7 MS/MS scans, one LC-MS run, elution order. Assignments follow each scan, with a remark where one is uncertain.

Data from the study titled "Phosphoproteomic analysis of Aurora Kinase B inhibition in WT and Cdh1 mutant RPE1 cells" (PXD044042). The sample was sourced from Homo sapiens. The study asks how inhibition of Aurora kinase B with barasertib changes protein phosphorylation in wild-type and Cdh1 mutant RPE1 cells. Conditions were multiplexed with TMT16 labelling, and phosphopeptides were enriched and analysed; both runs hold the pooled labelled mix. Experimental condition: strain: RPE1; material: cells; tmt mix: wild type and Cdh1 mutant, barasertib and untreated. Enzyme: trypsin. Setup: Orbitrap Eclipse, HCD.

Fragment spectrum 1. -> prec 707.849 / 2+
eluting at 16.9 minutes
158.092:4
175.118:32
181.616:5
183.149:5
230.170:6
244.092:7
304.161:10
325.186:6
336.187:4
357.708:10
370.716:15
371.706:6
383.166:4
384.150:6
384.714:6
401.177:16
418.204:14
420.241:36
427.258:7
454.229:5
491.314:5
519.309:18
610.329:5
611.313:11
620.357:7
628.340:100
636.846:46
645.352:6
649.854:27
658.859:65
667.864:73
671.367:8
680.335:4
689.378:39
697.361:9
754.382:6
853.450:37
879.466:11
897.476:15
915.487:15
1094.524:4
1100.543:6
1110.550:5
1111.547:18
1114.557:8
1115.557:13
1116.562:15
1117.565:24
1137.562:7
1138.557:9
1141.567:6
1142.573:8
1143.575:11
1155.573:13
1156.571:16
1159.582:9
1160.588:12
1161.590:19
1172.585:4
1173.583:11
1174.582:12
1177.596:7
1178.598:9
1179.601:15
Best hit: [TMTpro]-DVTS[Phospho]PINER
Confidence: 99%
Modifications: a TMTpro tag on the N-terminus and phosphorylation on S4; Source protein: Ankyrin repeat and SAM domain-containing protein 3 (ANKS3, Q6ZW76); Location: 317-325; Neutral mass: 1413.683 Da; Stretches of unproven order: P5-I6
Assigned peaks: 628.340 is y5; 658.859 is precursor-H3PO4²⁺; 689.378 is b4-H3PO4; 420.241 is b1; 175.118 is y1; 519.309 is b2; 401.177 is y3-NH3; 897.476 is y8-H3PO4; 418.204 is y3; 611.313 is y5-NH3; 304.161 is y2; 697.361 is y6-H3PO4; 244.092 is internal-NE; 620.357 is b3; 325.186 is internal-PIN; 491.314 is a2; 610.329 is y5-H2O; 454.229 is internal-PINE; 158.092 is y1-NH3

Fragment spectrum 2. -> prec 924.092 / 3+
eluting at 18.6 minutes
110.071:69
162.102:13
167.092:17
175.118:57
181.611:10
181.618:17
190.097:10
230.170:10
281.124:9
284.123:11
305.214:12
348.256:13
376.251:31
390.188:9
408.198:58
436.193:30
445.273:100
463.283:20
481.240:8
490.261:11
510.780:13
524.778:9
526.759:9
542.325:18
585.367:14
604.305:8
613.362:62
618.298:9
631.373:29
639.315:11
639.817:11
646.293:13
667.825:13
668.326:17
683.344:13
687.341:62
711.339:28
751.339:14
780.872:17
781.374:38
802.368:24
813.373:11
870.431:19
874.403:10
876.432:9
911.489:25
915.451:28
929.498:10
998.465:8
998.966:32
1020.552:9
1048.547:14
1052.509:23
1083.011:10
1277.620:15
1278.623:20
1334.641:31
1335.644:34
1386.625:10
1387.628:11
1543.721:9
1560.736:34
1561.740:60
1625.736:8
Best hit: [TMTpro]-AS[Phospho]PAPGSGHPEGPGAHLDM[Oxidation]NSLDR
Confidence: 85%
Modifications: a TMTpro tag on the N-terminus, phosphorylation on S2 and oxidation on M19; Source protein: Mitochondrial import receptor subunit TOM70 (TOMM70, O94826); Location: 90-113; Neutral mass: 2769.254 Da; Stretches of unproven order: S2-A4, P5-D18, S21-D23
Assigned peaks: 445.273 is b2-H3PO4; 110.071 is immonium H; 613.362 is b4-H3PO4; 687.341 is y6-CH4SO; 1561.740 is y15-CH4SO isotope; 175.118 is y1; 1335.644 is y13-CH4SO isotope; 1560.736 is y15-CH4SO; 376.251 is b1; 1334.641 is y13-CH4SO; 436.193 is internal-PGSGH; 711.339 is b4; 915.451 is y8-CH4SO; 911.489 is b8-H3PO4; 802.368 is y7-CH4SO; 1052.509 is y9-CH4SO; 1278.623 is y12-CH4SO isotope; 542.325 is b3-H3PO4; 1277.620 is y12-CH4SO; 1048.547 is b9-H3PO4; 751.339 is y6; 348.256 is a1; 683.344 is a4; 305.214 is cleaved tag; 490.261 is y4; 284.123 is internal-PEG; 524.778 is b9-H3PO4²⁺; 604.305 is y5

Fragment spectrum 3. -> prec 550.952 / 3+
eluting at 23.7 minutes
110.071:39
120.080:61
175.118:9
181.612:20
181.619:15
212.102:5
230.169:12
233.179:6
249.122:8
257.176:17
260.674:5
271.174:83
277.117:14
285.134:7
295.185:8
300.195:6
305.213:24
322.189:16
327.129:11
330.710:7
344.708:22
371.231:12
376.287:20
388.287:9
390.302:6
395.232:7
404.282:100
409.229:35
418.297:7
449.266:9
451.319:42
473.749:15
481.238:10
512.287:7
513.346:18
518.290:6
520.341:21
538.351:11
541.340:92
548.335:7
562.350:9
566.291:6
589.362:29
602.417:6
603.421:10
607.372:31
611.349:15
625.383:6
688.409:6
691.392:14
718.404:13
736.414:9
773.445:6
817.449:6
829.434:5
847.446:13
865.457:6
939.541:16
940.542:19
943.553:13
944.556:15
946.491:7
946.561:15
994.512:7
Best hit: [TMTpro]-VHFEESS[Phospho]K[TMTpro]
Confidence: 60%
Next best: [TMTpro]-VHFEES[Phospho]SK[TMTpro] 35%
The peaks do not settle the modification site.
Source protein: X-ray repair cross-complementing protein 6 (XRCC6, P12956); Location: 231-238; Neutral mass: 1649.834 Da
Assigned peaks (top candidate): 404.282 is b1; 541.340 is b2; 271.174 is b2²⁺; 120.080 is immonium F; 451.319 is y1; 110.071 is immonium H; 409.229 is b4²⁺; 607.372 is y3-H3PO4; 305.213 is cleaved tag; 344.708 is b3²⁺; 520.341 is y2-H3PO4; 376.287 is a1; 513.346 is a2; 473.749 is b5²⁺; 277.117 is internal-FE; 736.414 is y4-H3PO4; 249.122 is internal-FE-CO; 946.491 is b5; 285.134 is internal-HF; 865.457 is y5-H3PO4; 817.449 is b4; 688.409 is b3; 518.290 is precursor-H3PO4³⁺; 260.674 is y2-H3PO4²⁺

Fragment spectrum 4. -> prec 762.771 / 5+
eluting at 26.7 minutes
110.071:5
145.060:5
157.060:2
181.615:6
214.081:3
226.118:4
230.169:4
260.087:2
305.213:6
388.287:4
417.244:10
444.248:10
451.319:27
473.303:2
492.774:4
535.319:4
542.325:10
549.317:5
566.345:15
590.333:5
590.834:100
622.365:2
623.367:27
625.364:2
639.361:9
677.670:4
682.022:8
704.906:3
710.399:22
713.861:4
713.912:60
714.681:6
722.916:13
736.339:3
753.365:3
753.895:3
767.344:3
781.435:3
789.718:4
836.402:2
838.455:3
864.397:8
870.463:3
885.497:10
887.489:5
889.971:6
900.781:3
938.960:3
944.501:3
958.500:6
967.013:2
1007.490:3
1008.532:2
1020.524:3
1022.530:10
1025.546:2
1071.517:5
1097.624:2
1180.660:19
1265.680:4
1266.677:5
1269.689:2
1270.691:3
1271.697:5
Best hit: [TMTpro]-ERPAEPLT[Phospho]PPPSYGHQPQTGSGESSGASGDK[TMTpro]
Confidence: 99%
Modifications: a TMTpro tag on the N-terminus, phosphorylation on T8 and a TMTpro tag on K31; Source protein: Transforming growth factor beta-1-induced transcript 1 protein (TGFB1I1, O43294); Location: 26-56; Neutral mass: 3808.819 Da; Stretches of unproven order: E1-E5, T8-G14, P17-Q18, T19-S25
Assigned peaks: 590.834 is b8-H3PO4²⁺; 623.367 is y3; 451.319 is y1; 710.399 is y4; 1180.660 is b8-H3PO4; 566.345 is y2; 1022.530 is b16-H3PO4²⁺; 444.248 is b5²⁺; 639.361 is b9-H3PO4²⁺; 714.681 is b16³⁺; 889.971 is b14-H3PO4²⁺; 305.213 is cleaved tag; 958.500 is b15-H3PO4²⁺; 549.317 is b7²⁺; 1071.517 is b16²⁺; 145.060 is internal-GS; 110.071 is immonium H; 887.489 is b5; 226.118 is internal-QP; 789.718 is b18³⁺; 492.774 is b6²⁺; 781.435 is y5; 938.960 is b14²⁺; 870.463 is b5-NH3; 1007.490 is b15²⁺; 838.455 is y6; 1097.624 is b7; 260.087 is internal-SGD

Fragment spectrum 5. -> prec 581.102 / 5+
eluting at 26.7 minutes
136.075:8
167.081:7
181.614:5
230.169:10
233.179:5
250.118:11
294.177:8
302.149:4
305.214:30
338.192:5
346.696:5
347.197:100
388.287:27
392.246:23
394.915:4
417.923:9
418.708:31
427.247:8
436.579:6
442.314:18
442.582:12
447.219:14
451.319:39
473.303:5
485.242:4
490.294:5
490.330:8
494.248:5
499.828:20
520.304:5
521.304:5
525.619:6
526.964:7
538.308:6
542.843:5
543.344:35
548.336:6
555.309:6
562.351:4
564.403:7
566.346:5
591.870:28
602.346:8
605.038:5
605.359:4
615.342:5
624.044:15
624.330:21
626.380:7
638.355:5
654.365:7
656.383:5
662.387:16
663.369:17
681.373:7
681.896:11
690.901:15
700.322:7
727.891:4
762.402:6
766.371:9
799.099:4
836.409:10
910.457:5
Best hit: [TMTpro]-SYS[Phospho]PDGK[TMTpro]ES[Phospho]PSDK[TMTpro]K[TMTpro]
Confidence: 99%
Modifications: a TMTpro tag on the N-terminus, phosphorylation on S3, a TMTpro tag on K7, phosphorylation on S9, a TMTpro tag on K13 and a TMTpro tag on K14; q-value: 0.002; Source protein: Matrin-3 (MATR3, P43243); Location: 596-609; Neutral mass: 2900.474 Da; Stretches of unproven order: S3-S9
Assigned peaks: 451.319 is y1; 543.344 is y4²⁺; 305.214 is cleaved tag; 591.870 is y5²⁺; 392.246 is b1; 624.330 is b3-H3PO4; 499.828 is y3²⁺; 442.314 is y2²⁺; 663.369 is b7-H3PO4²⁺; 690.901 is y7-H3PO4²⁺; 836.409 is b5-H3PO4; 136.075 is immonium Y; 626.380 is y6-H3PO4²⁺; 555.309 is b2; 394.915 is y5³⁺; 605.359 is internal-DGK[TMTpro]; 727.891 is b8-H3PO4²⁺

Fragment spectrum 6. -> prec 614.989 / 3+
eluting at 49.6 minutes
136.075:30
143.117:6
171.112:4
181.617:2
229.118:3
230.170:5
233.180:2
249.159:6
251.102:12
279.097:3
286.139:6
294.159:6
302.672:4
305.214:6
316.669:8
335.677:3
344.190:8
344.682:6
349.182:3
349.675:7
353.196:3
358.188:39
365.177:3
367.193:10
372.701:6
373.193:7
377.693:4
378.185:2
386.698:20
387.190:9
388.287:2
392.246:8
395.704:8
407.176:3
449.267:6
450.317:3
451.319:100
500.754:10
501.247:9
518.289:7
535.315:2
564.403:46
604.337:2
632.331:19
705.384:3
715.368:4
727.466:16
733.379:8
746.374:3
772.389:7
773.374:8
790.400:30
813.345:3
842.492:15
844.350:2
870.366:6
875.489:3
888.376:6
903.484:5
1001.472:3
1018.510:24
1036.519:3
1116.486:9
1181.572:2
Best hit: [TMTpro]-SGS[Phospho]NTGLDYIK[TMTpro]
Confidence: 99%
Modifications: a TMTpro tag on the N-terminus, phosphorylation on S3 and a TMTpro tag on K11; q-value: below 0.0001; Source protein: Histamine H1 receptor (HRH1, P35367); Location: 378-388; Neutral mass: 1841.945 Da; Stretches of unproven order: S3-G6
Assigned peaks: 451.319 is y1; 564.403 is y2; 136.075 is immonium Y; 790.400 is b6-H3PO4; 1018.510 is b8-H3PO4; 632.331 is b4-H3PO4; 727.466 is y3; 842.492 is y4; 251.102 is internal-DY-CO; 1116.486 is b8; 387.190 is internal-TGLD; 733.379 is b5-H3PO4; 392.246 is b1; 518.289 is b3-H3PO4; 870.366 is b6-H2O; 286.139 is internal-GLD; 305.214 is cleaved tag; 888.376 is b6; 449.267 is b2; 143.117 is internal-GL-CO; 903.484 is b7-H3PO4; 171.112 is internal-GL; 813.345 is b5-H2O; 279.097 is internal-DY; 229.118 is internal-LD; 1181.572 is b9-H3PO4

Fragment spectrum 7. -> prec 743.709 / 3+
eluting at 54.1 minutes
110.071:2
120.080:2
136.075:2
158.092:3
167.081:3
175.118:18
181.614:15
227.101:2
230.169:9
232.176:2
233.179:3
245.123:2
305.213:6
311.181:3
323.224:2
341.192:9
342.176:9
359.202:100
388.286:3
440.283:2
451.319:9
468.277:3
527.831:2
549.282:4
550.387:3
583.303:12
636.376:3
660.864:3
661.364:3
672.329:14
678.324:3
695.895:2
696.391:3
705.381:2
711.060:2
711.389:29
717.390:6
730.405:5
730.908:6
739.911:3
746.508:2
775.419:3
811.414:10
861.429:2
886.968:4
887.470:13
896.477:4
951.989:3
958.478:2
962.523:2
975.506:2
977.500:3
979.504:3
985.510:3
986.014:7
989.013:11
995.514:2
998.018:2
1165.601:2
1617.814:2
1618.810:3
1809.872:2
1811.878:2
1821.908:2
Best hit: [TMTpro]-YDLDFK[TMTpro]S[Phospho]PTDPSR
Confidence: 99%
Modifications: a TMTpro tag on the N-terminus, a TMTpro tag on K6 and phosphorylation on S7; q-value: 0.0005; Source protein: Gamma-enolase (ENO2, P09104); Location: 257-269; Neutral mass: 2228.105 Da; Stretches of unproven order: P8-D10, P11-S12
Assigned peaks: 359.202 is y3; 175.118 is y1; 672.329 is y6; 583.303 is b2; 811.414 is b4; 341.192 is y3-H2O; 342.176 is y3-NH3; 305.213 is cleaved tag; 730.908 is b7-H3PO4²⁺ isotope; 730.405 is b7-H3PO4²⁺; 886.968 is b10-H3PO4²⁺; 468.277 is b1; 661.364 is y9-H3PO4²⁺ isotope; 660.864 is y9-H3PO4²⁺; 696.391 is b3; 158.092 is y1-NH3; 245.123 is y2-NH3; 695.895 is b6²⁺; 958.478 is b5; 136.075 is immonium Y; 440.283 is a1; 120.080 is immonium F